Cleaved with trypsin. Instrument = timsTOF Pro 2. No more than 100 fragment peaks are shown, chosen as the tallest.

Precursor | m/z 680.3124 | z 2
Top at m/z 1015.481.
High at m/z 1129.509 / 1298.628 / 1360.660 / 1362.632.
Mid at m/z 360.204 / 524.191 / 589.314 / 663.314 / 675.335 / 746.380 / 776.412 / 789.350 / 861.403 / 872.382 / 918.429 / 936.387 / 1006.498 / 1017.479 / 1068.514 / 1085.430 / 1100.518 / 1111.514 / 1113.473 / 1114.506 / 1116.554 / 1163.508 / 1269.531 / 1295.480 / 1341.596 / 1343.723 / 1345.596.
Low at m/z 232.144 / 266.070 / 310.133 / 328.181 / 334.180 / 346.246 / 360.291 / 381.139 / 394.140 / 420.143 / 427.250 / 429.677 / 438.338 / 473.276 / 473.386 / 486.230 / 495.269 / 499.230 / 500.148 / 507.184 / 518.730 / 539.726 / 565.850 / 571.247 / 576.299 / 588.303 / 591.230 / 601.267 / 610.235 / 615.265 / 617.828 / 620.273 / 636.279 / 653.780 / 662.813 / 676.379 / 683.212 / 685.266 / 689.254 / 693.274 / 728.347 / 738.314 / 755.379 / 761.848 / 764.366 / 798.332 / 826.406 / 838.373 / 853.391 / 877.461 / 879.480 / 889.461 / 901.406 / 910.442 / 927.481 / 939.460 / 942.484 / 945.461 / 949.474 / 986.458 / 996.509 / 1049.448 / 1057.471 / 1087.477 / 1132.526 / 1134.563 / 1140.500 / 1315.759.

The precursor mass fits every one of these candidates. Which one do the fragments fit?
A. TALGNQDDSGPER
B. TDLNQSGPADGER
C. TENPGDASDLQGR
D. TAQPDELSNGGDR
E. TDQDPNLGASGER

Answer: C, TENPGDASDLQGR.

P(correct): 99%
Fragment matches:
y2	232.144
y3	360.204
y4	473.276
y10-18(2+)	499.230
y5	588.303
y6	675.335
b7	685.266
y7	746.380
y8	861.403
y9-17	901.406
y9	918.429
y10	1015.481
y11-18	1111.514
y11	1129.509